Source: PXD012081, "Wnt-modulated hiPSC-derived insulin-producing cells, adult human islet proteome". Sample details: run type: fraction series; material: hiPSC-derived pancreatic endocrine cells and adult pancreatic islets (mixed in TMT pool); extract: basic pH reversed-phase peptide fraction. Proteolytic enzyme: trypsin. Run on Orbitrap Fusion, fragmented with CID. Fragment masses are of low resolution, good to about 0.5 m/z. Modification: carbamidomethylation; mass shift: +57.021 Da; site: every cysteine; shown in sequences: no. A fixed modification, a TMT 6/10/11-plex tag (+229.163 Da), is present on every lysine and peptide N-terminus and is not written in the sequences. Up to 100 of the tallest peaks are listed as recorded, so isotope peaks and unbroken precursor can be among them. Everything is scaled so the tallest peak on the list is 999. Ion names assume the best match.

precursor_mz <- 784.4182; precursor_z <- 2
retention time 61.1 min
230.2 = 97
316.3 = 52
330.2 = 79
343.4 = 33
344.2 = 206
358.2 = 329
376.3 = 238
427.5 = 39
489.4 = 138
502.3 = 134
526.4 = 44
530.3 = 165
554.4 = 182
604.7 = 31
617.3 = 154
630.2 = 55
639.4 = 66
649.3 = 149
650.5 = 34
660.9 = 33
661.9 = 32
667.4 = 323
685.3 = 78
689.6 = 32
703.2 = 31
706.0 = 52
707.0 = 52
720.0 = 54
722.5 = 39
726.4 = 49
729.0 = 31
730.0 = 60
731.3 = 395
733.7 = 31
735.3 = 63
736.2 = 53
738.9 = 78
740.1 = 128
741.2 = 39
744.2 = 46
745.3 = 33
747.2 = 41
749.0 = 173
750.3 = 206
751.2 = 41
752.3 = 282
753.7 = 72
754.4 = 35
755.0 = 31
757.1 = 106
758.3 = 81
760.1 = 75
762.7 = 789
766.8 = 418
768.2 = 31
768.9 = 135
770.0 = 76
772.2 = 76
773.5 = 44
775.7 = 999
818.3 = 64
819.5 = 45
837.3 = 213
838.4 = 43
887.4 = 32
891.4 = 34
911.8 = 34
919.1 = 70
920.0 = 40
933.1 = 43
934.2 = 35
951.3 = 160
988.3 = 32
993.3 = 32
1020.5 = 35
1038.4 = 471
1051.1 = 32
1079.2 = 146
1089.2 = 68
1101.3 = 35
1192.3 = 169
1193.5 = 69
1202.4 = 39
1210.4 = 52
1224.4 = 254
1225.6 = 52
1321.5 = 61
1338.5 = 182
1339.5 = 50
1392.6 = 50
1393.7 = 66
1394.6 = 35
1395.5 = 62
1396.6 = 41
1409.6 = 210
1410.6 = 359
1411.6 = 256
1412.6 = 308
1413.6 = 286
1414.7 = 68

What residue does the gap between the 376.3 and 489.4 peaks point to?
The difference is 113.1, which corresponds to leucine or isoleucine (L/I), residue mass 113.1.

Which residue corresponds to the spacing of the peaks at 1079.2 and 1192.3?
The distance between the peaks is 113.1, which fits the residue mass of leucine or isoleucine (L/I), 113.1.

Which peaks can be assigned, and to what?
376.3: y1 +K; 489.4: y2 +L; 649.3: y3 +C; 750.3: y4 +T; 837.3: y5 +S; 951.3: y6 +N; 1038.4: y7 +S; 1224.4: y8 +W; 344.2: b1 +N; 530.3: b2 +W; 617.3: b3 +S; 731.3: b4 +N; 818.3: b5 +S; 1079.2: b7 +TC; 1192.3: b8 +L; 358.2: y1-H2O; 1020.5: y7-H2O; 502.3: a2; 775.7: precursor-H2O 2+; 650.5: y3 isotope; 751.2: y4 isotope; 838.4: y5 isotope; 1193.5: b8 isotope; 1225.6: y8 isotope

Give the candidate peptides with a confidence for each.
NWSNSTCLK
Posterior probability: 0.99

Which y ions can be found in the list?
y1, y2, y3, y4, y5, y6, y7 and y8.

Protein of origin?
Transient receptor potential cation channel subfamily M member 7 (TRPM7, Q96QT4), residues 715 to 723; number of other genes with the same peptide: 2.

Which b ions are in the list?
b1, b2, b3, b4, b5, b7 and b8.

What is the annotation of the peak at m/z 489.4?
The peak at m/z 489.4 is the ion y2, which here means the last 2 residues (LK), charge 1+.